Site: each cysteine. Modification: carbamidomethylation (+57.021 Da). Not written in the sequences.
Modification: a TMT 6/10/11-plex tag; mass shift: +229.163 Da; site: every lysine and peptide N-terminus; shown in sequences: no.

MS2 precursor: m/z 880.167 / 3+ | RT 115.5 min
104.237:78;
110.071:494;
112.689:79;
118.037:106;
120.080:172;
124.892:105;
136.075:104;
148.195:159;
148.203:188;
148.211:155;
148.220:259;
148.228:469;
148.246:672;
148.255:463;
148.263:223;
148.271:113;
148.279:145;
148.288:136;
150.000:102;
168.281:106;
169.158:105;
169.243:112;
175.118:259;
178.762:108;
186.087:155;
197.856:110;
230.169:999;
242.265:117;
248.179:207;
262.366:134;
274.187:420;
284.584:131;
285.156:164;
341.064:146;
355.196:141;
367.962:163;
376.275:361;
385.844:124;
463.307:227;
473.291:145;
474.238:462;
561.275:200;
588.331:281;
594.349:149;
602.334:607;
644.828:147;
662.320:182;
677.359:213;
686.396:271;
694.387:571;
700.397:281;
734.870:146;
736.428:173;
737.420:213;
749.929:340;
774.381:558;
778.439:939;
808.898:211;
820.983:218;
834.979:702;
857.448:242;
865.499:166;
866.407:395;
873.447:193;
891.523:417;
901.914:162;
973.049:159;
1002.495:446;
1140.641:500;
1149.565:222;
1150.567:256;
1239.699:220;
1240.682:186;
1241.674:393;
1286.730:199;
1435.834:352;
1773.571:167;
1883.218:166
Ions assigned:
y1	175.118
y2	274.187
y6	694.387
y7	857.448
y10	1140.641
y11	1239.699
y13	1435.834
b2	474.238
b3	561.275
b4	662.320
b7^2	602.334
b9^2	700.397
b10^2	749.929
b11^2	778.439
b12^2	834.979
b13^2	891.523
b14^2	973.049
y6-NH3	677.359
imm Y	136.075
intact tag	230.169
Leading candidate: EDSTPSKPVVGIIYPPPEVR
Probability correct: 0.99
Elemental formula: C115[13C]8H198N26[15N]2O35
Monoisotopic mass: 2637.4783 Da
Cleavages seen: 12 of 19
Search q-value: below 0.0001
Organism: Felis catus

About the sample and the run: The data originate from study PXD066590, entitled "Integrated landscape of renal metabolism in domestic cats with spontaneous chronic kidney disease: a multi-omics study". This sample is of Felis catus origin. Experimental condition: material: kidney cortex. Peptides were produced with trypsin as the protease. Mass spectrometer used: Orbitrap Fusion Lumos.